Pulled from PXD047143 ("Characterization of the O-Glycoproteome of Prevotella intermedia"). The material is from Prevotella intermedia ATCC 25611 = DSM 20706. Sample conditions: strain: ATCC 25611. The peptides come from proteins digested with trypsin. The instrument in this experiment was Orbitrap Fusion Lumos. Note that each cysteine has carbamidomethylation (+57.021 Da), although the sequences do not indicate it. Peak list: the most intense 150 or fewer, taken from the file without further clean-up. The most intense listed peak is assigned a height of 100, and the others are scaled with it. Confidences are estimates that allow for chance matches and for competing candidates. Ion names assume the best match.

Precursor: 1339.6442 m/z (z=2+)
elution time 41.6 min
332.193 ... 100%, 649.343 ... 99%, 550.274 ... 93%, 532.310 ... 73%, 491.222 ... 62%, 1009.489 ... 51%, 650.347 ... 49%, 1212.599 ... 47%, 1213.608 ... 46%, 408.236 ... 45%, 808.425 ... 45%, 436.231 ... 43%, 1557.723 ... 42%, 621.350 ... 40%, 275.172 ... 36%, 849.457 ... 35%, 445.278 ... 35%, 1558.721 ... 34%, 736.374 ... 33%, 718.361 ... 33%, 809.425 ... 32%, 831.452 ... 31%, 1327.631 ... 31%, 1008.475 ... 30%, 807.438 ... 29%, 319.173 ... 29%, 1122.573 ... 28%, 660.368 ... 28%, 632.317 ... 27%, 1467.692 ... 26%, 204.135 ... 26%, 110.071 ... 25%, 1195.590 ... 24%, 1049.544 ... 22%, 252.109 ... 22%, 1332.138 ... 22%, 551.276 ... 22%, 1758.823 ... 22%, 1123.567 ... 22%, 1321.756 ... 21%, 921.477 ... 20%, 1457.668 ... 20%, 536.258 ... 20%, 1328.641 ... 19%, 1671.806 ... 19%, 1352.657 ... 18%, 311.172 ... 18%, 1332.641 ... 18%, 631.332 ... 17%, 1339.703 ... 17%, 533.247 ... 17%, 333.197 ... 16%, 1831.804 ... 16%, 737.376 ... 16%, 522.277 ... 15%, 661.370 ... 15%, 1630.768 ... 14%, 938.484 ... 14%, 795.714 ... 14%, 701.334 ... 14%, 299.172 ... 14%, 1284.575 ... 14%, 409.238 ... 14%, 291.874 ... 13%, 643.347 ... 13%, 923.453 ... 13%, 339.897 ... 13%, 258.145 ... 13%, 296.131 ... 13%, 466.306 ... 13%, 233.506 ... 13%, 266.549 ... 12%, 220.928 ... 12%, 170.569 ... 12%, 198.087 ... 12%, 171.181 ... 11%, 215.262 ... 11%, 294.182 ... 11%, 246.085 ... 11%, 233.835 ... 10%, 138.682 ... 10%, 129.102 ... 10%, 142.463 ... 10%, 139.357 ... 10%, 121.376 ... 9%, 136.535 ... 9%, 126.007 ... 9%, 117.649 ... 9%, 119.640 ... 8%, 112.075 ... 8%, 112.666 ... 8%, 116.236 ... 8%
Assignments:
ion	m/z
immonium H	110.071
a2	129.102
int HN	252.109
y3-NH3	258.145
y3	275.172
int LGGA	299.172
y4	332.193
y4 isotope	333.197
y5	445.278
y6	532.310
b5	536.258
a6	621.350
b6-H2O	631.332
b6-NH3	632.317
y7-NH3	643.347
b6	649.343
b6 isotope	650.347
y7	660.368
y7 isotope	661.370
b7-H2O	718.361
b7	736.374
b7 isotope	737.376
y8	807.438
b8-H2O	831.452
b8	849.457
y9	921.477
b9	1009.489
y10	1049.544
b10	1122.573
b10 isotope	1123.567
y11	1212.599
y11 isotope	1213.608
y12	1327.631
y12 isotope	1328.641
Best match: VGQHNISLCITQDYQNFQSLGGAK
Probability correct: 90%
Calculated monoisotopic mass: 2677.2918 Da | Source protein: Trypsin (CTM46_07935, A0A2D3LL73) | Residues: 599-622 | Protein's organism: Prevotella intermedia | Measured neutral mass: 2677.274 Da | Order not fixed by the main ion series: V1-N5, T11-Q12, G22-K24